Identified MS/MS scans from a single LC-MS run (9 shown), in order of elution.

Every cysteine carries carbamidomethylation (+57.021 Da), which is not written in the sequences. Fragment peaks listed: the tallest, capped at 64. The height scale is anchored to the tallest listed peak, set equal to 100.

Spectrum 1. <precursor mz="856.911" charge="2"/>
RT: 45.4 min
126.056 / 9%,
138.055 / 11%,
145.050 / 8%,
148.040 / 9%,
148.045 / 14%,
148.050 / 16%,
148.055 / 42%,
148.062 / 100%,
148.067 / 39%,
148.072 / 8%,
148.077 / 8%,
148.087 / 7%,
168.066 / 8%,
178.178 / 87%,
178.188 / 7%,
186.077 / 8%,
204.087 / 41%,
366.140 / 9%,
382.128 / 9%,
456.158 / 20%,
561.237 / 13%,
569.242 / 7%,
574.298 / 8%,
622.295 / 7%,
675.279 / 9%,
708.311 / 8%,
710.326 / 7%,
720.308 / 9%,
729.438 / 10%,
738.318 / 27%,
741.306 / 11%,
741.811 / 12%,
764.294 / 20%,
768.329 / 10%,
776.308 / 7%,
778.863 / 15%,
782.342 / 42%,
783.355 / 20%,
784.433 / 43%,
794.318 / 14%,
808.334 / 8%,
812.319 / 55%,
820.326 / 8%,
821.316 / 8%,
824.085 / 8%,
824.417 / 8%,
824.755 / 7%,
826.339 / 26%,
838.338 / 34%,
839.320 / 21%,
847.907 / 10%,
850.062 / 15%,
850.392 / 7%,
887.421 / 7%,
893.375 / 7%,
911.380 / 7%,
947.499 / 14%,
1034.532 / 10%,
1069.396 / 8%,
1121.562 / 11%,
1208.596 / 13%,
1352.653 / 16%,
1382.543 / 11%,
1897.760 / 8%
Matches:
1. SSSVGSSSSYPISSAGPR (90%)
Matched intensity: 12%
Fragment matches:
784.433  y8
1352.653  y14
947.499  y9
1208.596  y12
1121.562  y11
1034.532  y10
847.907  p-H2O++
574.298  y6
911.380  b10-H2O

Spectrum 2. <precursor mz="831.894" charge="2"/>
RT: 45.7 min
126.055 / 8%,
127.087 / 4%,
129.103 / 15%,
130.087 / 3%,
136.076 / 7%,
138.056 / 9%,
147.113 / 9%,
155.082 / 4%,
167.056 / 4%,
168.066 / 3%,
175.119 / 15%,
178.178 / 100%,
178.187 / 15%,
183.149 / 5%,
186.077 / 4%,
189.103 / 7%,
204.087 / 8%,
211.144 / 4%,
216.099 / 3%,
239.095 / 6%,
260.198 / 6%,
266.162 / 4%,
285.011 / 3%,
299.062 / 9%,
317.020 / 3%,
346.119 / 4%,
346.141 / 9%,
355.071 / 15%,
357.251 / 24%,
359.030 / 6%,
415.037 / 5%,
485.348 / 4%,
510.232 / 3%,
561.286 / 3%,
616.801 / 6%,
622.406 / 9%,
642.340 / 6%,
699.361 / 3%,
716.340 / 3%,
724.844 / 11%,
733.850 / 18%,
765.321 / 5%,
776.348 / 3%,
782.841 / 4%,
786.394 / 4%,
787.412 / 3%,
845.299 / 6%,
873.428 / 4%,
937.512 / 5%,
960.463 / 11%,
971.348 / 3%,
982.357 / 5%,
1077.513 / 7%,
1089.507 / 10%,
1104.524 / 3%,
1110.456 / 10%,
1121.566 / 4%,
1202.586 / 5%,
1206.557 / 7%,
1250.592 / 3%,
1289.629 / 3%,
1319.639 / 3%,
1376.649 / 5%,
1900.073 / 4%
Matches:
1. ASQSSLESSSGPPCIR (90%)
Matched intensity: 13%
Fragment matches:
175.119  y1
960.463  y9
1089.507  y10
642.340  y5
1376.649  y13
1202.586  y11
873.428  y8
786.394  y7
1289.629  y12
699.361  y6

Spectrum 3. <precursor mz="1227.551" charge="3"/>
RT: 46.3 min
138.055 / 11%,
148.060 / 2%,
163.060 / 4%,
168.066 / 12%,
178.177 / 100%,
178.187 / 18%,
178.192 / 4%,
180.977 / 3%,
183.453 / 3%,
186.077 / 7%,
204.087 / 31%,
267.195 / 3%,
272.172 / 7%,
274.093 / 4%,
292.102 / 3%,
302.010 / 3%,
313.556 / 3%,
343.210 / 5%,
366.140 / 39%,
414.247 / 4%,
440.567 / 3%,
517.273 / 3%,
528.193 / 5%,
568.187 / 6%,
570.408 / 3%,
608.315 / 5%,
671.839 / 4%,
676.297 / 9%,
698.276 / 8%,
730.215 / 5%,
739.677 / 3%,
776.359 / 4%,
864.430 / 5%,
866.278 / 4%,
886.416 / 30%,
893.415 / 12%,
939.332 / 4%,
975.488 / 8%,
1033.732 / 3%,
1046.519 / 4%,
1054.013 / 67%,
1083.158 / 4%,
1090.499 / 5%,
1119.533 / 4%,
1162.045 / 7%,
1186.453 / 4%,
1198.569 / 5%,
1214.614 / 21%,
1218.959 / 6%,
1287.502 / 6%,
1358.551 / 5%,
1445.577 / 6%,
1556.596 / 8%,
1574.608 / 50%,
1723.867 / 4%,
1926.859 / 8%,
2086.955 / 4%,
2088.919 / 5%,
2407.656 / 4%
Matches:
1. EGAEPGGSEGDEATASEPPDAQGAQQPAASSASASAAAPR (90%)
Matched intensity: 33%
Fragment matches:
1054.013  y23++
1574.608  b17
1214.614  y14
1556.596  b17-H2O
975.488  y11
1162.045  y25++
272.172  y2
1445.577  b16
1287.502  b14
343.210  y3
671.839  y15++
414.247  y4
1186.453  b13
1046.519  y12

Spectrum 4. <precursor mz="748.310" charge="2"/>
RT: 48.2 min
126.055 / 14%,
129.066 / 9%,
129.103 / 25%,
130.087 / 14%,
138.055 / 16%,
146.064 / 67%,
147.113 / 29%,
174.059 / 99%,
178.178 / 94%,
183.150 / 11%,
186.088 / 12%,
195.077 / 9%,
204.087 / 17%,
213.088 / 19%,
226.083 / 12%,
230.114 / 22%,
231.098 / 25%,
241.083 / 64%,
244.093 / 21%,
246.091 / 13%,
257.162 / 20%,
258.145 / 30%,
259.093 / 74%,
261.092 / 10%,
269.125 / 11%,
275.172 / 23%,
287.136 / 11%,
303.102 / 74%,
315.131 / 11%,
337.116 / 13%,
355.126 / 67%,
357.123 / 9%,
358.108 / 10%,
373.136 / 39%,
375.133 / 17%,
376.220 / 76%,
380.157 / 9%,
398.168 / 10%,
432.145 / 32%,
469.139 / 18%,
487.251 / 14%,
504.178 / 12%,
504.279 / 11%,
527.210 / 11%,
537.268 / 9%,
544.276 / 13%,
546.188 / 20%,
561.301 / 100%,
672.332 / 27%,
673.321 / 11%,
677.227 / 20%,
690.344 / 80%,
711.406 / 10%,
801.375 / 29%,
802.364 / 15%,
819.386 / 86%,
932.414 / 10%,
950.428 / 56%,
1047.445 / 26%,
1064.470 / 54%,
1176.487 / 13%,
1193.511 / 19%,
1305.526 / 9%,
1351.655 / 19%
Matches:
1. (ac)-MEENMEEGQTQK (99%)
Matched intensity: 84%
Fragment matches:
561.301  y5
174.059  b1
819.386  y7
690.344  y6
376.220  y3
259.093  internal EE
303.102  b2
146.064  a1
355.126  internal EEN-H2O
241.083  internal EE-H2O
950.428  y8
1064.470  y9
373.136  internal EEN
432.145  b3
258.145  y2-NH3
147.113  y1
801.375  y7-H2O
672.332  y6-H2O
1047.445  y9-NH3
129.103  y1-H2O
231.098  internal EE-CO
275.172  y2
230.114  internal QT
244.093  internal EN
546.188  b4
257.162  y2-H2O
677.227  b5
1193.511  y10
375.133  internal ENM
802.364  y7-NH3
487.251  y4-NH3
130.087  y1-NH3
1176.487  y10-NH3
544.276  y5-NH3
246.091  internal NM
504.178  internal EENM
226.083  internal EN-H2O
186.088  internal GQ
269.125  internal GQT-H2O
504.279  y4
673.321  y6-NH3
315.131  internal EGQ
287.136  internal GQT
261.092  internal ME
932.414  y8-H2O
357.123  internal ENM-H2O
1305.526  y11-NH3

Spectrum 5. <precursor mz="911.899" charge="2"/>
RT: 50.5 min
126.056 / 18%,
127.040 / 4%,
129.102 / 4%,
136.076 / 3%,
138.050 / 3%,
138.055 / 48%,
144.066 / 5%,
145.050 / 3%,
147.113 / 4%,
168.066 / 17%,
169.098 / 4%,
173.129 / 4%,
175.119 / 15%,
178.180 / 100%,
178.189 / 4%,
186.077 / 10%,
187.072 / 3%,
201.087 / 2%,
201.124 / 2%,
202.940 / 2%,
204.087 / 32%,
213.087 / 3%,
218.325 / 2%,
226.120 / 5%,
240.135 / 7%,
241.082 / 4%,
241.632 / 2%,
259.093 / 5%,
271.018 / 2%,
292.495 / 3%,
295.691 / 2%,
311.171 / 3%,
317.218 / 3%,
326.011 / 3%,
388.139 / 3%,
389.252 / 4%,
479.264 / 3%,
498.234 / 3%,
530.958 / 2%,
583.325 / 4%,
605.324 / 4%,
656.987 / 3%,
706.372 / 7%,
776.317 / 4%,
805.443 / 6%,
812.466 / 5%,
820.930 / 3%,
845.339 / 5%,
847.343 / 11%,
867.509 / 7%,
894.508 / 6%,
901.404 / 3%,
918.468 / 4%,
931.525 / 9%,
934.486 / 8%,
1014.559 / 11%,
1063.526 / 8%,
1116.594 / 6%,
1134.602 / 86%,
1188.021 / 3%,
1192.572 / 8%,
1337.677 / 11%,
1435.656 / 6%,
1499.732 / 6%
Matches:
1. EEEGGEEEEVTSETLR (90%)
Matched intensity: 13%
Fragment matches:
175.119  y1
1063.526  y9
934.486  y8
1192.572  y10
706.372  y6
805.443  y7
1435.656  y13
259.093  b2
605.324  y5
241.082  b2-H2O
389.252  y3
388.139  b3

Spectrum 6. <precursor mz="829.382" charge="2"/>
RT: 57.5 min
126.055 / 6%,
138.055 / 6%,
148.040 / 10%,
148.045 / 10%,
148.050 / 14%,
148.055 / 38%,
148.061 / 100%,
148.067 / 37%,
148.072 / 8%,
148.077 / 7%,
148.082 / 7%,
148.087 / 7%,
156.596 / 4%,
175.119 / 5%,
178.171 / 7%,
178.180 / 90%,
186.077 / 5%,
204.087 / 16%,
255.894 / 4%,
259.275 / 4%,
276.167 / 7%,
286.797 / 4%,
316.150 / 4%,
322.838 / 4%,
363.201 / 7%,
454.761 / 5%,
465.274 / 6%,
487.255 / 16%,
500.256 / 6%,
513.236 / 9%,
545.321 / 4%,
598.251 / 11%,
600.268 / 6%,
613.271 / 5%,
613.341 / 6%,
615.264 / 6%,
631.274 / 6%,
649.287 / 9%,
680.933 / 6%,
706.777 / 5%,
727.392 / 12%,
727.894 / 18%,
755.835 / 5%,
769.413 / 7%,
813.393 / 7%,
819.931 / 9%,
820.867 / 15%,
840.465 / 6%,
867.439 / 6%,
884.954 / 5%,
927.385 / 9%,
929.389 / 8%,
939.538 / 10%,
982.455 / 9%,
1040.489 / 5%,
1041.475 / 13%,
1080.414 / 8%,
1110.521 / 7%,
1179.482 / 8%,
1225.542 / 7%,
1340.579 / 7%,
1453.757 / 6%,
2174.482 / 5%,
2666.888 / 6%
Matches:
1. FGIDDQDYQNSVTR (90%)
Matched intensity: 11%
Fragment matches:
820.867  p-NH3++
982.455  y8
1179.482  b10-NH3
276.167  y2
1340.579  y11
1110.521  y9
1225.542  y10
867.439  y7
755.835  y13++
175.119  y1
613.271  y10++

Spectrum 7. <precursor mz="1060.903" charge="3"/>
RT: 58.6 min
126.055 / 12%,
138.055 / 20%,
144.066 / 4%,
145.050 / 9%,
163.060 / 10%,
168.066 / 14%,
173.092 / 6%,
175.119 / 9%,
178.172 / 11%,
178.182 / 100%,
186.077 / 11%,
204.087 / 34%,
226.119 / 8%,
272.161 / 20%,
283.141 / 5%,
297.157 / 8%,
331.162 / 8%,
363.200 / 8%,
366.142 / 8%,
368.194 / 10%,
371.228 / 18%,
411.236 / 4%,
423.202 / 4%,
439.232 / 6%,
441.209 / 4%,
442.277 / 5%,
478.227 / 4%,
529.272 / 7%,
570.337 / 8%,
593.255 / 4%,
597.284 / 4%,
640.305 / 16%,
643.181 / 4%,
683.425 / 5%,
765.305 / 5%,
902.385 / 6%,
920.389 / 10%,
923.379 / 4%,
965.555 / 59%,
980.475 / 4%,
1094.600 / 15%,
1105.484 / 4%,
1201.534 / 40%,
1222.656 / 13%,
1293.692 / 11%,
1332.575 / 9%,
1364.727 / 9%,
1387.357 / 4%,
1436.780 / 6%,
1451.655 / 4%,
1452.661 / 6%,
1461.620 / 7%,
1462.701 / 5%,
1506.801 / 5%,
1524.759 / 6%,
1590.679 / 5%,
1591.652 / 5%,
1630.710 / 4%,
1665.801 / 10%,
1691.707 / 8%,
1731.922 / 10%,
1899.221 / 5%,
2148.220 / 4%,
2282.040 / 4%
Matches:
1. TAVVVPQSQAQPATAPQAAAAQEPGQIQAPVR (90%)
Matched intensity: 35%
Fragment matches:
965.555  y9
272.161  b3
371.228  b4
640.305  internal PQSQAQ
1094.600  y10
1222.656  y11
1293.692  y12
368.194  internal AQPA
1731.922  y17
1364.727  y13
175.119  y1
570.337  y5
297.157  internal AQP
439.232  internal PQAAA
173.092  b2
683.425  y6
442.277  y4
283.141  internal PGQ
1506.801  y15
441.209  internal PQSQ

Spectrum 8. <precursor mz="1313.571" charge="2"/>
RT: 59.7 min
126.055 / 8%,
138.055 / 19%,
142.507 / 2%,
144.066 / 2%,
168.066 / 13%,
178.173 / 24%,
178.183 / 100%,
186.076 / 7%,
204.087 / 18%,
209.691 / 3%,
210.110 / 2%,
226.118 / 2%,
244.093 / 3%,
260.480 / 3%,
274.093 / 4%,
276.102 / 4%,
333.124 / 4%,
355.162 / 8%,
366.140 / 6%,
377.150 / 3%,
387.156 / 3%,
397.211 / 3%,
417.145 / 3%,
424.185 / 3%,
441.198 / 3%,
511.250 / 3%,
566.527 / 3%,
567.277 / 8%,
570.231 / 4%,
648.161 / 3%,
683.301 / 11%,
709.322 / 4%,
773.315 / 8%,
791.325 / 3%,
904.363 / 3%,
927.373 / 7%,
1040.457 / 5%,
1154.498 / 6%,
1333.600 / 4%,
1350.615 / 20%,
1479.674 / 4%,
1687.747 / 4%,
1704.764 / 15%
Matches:
1. EEVTM(ox)QGMPQEPVNIEDGDNYSK (90%)
Matched intensity: 31%
Fragment matches:
1350.615  y12
1704.764  y15
683.301  y6
355.162  internal PQE
773.315  b7-H2O
927.373  y8
1154.498  y10
1040.457  y9
1687.747  y15-NH3
1479.674  y13
1333.600  y12-NH3
333.124  internal M(ox)QG
791.325  b7
904.363  b8-H2O
441.198  b4-H2O
511.250  y4
377.150  internal TM(ox)Q
397.211  y3

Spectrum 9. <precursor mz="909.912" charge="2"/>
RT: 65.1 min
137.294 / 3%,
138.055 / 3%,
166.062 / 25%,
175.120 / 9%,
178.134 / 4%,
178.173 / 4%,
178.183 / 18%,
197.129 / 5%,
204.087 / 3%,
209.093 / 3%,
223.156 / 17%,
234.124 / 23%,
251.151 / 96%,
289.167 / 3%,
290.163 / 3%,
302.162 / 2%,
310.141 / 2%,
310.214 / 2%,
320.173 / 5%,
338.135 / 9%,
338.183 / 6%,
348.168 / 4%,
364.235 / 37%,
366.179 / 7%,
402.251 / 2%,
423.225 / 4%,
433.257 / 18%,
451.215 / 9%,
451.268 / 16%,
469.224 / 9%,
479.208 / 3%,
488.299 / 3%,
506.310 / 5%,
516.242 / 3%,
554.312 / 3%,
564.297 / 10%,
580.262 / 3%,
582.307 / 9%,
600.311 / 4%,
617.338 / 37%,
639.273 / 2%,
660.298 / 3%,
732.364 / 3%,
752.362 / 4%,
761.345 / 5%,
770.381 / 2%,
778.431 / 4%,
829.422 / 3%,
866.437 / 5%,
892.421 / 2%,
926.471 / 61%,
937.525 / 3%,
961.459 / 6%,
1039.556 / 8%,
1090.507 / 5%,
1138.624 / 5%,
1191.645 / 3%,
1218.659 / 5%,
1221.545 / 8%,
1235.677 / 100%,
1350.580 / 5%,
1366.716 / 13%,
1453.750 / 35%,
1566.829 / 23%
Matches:
1. EPELEMESLTGSPEDR (90%)
Matched intensity: 10%
Fragment matches:
451.215  b4-H2O
175.120  y1
338.135  b3-H2O
469.224  b4
1221.545  y11
961.459  y9
1350.580  y12
1090.507  y10
761.345  y7
516.242  y4
580.262  b5-H2O
209.093  b2-H2O
660.298  y6

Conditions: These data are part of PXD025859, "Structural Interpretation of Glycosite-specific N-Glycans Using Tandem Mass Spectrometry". Proteins reduced (DTT), alkylated (iodoacetamide), trypsin digested twice, desalted on C18/HLB; intact glycopeptides enriched by Oasis MAX and/or ZIC-HILIC in different orders; some treated with exoglycosidases; LC-MS/MS on Orbitrap Fusion Lumos with stepped collision energy. Conditions of this sample: organism: Mus musculus; material: brain; treatment: fucosidase. The sample was digested using trypsin. MS instrument: Orbitrap Fusion Lumos | fragmentation: HCD.